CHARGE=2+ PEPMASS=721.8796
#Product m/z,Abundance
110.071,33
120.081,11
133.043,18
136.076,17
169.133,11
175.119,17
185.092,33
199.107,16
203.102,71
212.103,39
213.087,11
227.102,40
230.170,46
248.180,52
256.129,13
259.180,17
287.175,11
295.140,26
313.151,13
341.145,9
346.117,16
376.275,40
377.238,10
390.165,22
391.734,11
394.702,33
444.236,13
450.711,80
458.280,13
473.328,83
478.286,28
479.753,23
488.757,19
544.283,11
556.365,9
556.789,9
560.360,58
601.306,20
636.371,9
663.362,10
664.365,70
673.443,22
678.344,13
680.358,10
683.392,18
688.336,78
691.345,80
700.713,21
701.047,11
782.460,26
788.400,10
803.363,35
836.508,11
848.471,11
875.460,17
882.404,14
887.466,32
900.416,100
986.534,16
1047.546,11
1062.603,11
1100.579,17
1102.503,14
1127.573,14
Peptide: [TMT6plex]-DLPQVC[Carbamidomethyl]GQLPS, 0.75
Measured neutral mass: 1441.745 Da
Matched peaks: Imm-C(cam) 133.043, y2-H2O 185.092, y2 203.102, cleaved tag 230.170, b2 458.280, b4 683.392, b5 782.460, b8 1127.573

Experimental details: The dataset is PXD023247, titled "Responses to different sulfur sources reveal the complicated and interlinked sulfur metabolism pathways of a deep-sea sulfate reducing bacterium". Sample: Oceanidesulfovibrio marinus. Recorded for this sample: run type: fraction series; strain: CS1; material: cells. Protease for the digest: trypsin. Fragmentation by HCD; spectra measured on Q Exactive Plus.